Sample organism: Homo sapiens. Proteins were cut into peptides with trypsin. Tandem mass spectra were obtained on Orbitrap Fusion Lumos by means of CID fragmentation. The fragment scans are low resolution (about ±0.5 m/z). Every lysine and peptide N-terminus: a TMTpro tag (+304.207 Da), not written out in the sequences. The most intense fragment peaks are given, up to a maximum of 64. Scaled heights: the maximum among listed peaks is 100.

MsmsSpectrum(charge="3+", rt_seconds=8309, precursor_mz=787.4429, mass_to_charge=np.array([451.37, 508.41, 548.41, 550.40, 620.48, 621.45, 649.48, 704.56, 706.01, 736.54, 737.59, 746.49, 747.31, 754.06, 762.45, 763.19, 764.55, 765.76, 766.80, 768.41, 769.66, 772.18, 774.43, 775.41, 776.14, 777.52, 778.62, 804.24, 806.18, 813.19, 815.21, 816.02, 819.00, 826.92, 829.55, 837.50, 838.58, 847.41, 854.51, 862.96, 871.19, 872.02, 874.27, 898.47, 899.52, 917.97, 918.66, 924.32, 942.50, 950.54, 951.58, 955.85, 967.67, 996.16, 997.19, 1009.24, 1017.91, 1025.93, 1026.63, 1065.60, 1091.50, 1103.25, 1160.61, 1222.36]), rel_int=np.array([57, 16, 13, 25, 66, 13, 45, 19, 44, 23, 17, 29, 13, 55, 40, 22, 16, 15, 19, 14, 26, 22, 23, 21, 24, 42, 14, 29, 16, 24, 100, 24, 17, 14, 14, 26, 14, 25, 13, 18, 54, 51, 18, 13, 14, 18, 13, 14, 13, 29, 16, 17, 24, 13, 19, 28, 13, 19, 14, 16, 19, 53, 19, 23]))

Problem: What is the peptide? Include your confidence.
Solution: SLDPSNLEHLITPLVTIGH, confident

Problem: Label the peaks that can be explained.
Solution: 620.48 is b_3+, 621.45 is b_3+ M+1, 649.48 is b_9++, 706.01 is b_10++, 736.54 is y_7+, 762.45 is b_11++, 813.19 is b_12++, 837.50 is y_8+, 838.58 is y_8+ M+1, 871.19 is y_16++, 917.97 is b_14++, 950.54 is y_9+, 951.58 is y_9+ M+1, 967.67 is b_15++, 1103.25 is b_18++, 1160.61 is b_8+

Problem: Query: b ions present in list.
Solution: b3, b8, b9, b10, b11, b12, b14, b15 and b18.

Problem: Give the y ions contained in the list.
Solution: y7, y8, y9 and y16.